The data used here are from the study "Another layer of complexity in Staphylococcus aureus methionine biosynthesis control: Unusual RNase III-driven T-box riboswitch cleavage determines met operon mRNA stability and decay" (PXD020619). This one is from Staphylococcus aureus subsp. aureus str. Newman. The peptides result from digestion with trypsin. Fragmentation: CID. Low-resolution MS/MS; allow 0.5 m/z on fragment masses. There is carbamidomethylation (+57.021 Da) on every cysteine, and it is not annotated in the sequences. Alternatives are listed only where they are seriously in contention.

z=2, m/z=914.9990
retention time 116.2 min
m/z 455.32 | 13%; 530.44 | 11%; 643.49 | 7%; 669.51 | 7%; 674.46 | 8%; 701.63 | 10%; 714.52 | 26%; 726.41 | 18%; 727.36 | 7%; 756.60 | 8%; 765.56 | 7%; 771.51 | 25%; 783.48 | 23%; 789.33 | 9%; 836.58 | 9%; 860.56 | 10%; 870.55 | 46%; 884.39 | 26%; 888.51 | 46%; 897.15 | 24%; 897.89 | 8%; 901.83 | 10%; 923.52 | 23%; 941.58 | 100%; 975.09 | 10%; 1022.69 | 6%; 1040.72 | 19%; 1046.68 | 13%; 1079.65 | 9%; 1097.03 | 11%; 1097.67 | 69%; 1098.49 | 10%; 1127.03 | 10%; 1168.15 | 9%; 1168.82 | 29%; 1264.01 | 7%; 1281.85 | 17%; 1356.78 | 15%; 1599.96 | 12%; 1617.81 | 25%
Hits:
#1 TIDAFLAGVGTGGTLSGVGK(+8.01), 99%
Mods: a heavy SILAC label on K20 | Formula: C74[13C]6H133N19[15N]2O27 | Calculated monoisotopic mass: 1827.9822 Da | Precursor error: +0.7 ppm | Share of listed intensity explained: 85% | Cleavages seen: 11 of 19 | Residues the ladder does not order: T1-F5, T14-L15, S16-V18, G19-K20
Annotated peaks: y11 = 941.58, y13 = 1097.67, b9-H2O = 870.55, b9 = 888.51, y14 = 1168.82, b7-H2O = 714.52, y10 = 884.39, b18 = 1617.81, b8-H2O = 771.51, y11-H2O = 923.52, y9 = 783.48, y12 = 1040.72, y8 = 726.41, y15 = 1281.85, b15-H2O = 1356.78, b11 = 1046.68, y5 = 455.32, b18-H2O = 1599.96, b5-H2O = 530.44, y13 13C = 1098.49, a9 = 860.56, y13-H2O = 1079.65, b8 = 789.33, y9-H2O = 765.56, y8 13C = 727.36, y7 = 669.51, b6-H2O = 643.49, y15-H2O = 1264.01, y12-H2O = 1022.69